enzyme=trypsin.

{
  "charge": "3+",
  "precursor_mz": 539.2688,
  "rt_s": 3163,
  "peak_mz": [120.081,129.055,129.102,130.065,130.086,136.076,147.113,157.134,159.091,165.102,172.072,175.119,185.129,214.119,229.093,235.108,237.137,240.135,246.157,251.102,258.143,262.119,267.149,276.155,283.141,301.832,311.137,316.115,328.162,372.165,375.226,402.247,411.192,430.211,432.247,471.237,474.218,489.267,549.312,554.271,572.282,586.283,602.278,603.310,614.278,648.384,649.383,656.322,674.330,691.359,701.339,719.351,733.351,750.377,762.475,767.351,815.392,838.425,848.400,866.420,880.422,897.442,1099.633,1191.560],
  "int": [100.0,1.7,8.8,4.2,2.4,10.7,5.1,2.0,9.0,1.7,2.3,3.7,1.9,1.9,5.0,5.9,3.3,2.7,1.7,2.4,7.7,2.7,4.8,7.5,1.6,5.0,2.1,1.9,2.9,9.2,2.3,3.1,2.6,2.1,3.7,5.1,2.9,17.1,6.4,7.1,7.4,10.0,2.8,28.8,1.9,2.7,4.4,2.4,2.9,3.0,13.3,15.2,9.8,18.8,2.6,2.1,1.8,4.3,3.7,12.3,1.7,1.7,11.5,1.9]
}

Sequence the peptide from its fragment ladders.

Precursor m/z 539.2688, charge 3+, neutral mass 1614.785 Da.

Start at 19.018 (water plus a proton) and follow the y series from the C-terminus:
y1 147.113: +128.095 = K
y2 276.155: +129.042 = E
y3 375.226: +99.071 = V
y4 432.247: +57.021 = G
y5 489.267: +57.020 = G
y6 603.310: +114.043 = N
y7 750.377: +147.067 = F
y8 897.442: +147.065 = F
What remains between the final y ion and the whole peptide (MH+)? 718.35 = an unresolved gap

Take a proton (1.007) as the start and read the b series from the N-terminus:
b2 235.108: +234.101 = perhaps A + Y, or F + S, or H + P (order unknown)
b3 372.165: +137.057 = H
b4 471.237: +99.072 = V
b5 572.282: +101.045 = T
b6 719.351: +147.069 = F
b7 866.420: +147.069 = F

Sequence with mass gaps: [234.101 Da]HVTFFFNGGVEK.

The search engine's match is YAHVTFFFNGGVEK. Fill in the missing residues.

234.101 = YA (calculated 234.100)
Calculated mass 1614.783 Da; observed 1614.785 Da.

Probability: 99%
Marked peaks: 120.081: imm. F, 129.102: y1-H2O, 130.086: y1-NH3, 136.076: imm. Y, 147.113: y1, 172.072: NG internal, 214.119: GGV internal, 229.093: NGG internal, 235.108: b2, 237.137: HV internal, 258.143: y2-H2O, 262.119: FN internal, 276.155: y2, 328.162: NGGV internal, 372.165: b3, 375.226: y3, 432.247: y4, 471.237: b4, 489.267: y5, 554.271: b5-H2O, 572.282: b5, 586.283: y6-NH3, 603.310: y6, 691.359: a6, 701.339: b6-H2O, 719.351: b6, 733.351: y7-NH3, 750.377: y7, 838.425: a7, 848.400: b7-H2O, 866.420: b7, 880.422: y8-NH3, 897.442: y8